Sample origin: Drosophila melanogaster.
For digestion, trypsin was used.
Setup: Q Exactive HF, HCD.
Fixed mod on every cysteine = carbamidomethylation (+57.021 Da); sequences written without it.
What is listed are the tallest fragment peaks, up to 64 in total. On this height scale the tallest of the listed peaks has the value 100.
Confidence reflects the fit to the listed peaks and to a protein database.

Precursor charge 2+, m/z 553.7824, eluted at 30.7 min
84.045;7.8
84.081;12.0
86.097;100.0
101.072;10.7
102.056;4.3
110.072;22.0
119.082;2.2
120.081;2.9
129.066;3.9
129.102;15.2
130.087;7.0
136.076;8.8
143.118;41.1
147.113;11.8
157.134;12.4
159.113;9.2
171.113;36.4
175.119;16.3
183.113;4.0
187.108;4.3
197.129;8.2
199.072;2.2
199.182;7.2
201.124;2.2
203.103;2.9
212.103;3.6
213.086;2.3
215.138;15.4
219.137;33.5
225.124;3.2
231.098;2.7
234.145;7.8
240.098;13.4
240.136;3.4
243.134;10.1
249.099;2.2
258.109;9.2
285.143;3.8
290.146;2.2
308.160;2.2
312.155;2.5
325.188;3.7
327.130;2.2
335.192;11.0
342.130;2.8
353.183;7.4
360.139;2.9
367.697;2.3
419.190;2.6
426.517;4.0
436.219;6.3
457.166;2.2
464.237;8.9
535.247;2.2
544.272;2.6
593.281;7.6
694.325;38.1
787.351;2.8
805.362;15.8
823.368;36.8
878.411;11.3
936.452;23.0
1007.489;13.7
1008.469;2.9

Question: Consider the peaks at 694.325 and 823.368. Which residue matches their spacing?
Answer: gap=129.043; residue=glutamate (E); residue mass=129.043

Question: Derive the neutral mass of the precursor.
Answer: First m/z − 1.00728, then × 2: 1105.550 Da.

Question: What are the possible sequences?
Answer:
#1 VAIETEETSK [99%]

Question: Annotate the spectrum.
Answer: immonium L/I = 86.097, a2 = 143.118, y6 = 694.325, y7 = 823.368, b2 = 171.113, y8 = 936.452, y7-H2O = 805.362, int. IE-CO = 215.138, y1-H2O = 129.102, y9 = 1007.489, immonium K-NH3 = 84.081, y1 = 147.113, y3 = 335.192, int. IE = 243.134, y4 = 464.237, y2 = 234.145, immonium E-H2O = 84.045, y5 = 593.281, y1-NH3 = 130.087, immonium E = 102.056, int. IE-H2O = 225.124, int. ET-CO = 203.103, int. ETE = 360.139, int. ETE-H2O = 342.130, int. ET = 231.098, int. ET-H2O = 213.086

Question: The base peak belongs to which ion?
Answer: Assignment for m/z 86.097: immonium L/I, i.e. the immonium ion of leucine or isoleucine.